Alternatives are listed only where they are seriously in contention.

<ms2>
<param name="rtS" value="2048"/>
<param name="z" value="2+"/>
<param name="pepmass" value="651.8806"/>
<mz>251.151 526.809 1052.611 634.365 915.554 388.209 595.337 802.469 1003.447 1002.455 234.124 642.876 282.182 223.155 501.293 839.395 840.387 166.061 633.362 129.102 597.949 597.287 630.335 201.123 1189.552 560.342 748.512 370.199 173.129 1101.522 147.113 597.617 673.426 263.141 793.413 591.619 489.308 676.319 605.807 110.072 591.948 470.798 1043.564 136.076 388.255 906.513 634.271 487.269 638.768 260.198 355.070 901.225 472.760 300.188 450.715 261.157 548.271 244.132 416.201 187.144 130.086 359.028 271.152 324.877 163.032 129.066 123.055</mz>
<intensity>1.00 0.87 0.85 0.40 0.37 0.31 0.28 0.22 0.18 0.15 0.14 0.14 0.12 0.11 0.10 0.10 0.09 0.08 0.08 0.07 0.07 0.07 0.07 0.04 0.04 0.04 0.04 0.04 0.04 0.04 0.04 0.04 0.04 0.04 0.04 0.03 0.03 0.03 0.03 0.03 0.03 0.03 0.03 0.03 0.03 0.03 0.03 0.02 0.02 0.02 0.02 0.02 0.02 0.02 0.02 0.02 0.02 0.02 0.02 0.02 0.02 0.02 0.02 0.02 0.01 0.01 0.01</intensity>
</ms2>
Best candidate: LHHIQ[Deamidated]IATGAIK, 99%
Modifications: deamidation on Q5
Elemental formula: C59H99N17O16
Backbone bonds with an ion: 10 of 11
Protein's organism: Homo sapiens
Neutral mass: 1301.747 Da
Fragment matches:
| m/z | ion |
|---|---|
| 110.072 | immonium H |
| 129.066 | int. GA |
| 129.102 | y1-H2O |
| 130.086 | y1-NH3 |
| 147.113 | y1 |
| 223.155 | a2 |
| 251.151 | b2 |
| 260.198 | y2 |
| 370.199 | b3-H2O |
| 388.209 | b3 |
| 388.255 | y4 |
| 489.308 | y5 |
| 501.293 | b4 |
| 526.809 | y10^2+ |
| 560.342 | y6 |
| 595.337 | y11^2+ |
| 630.335 | b5 |
| 642.876 | precursor-H2O^2+ |
| 673.426 | y7 |
| 802.469 | y8 |
| 915.554 | y9 |
| 1043.564 | b10 |
| 1052.611 | y10 |

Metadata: The sample derives from Homo sapiens. The proteins were cleaved with trypsin. Spectra were acquired by HCD fragmentation.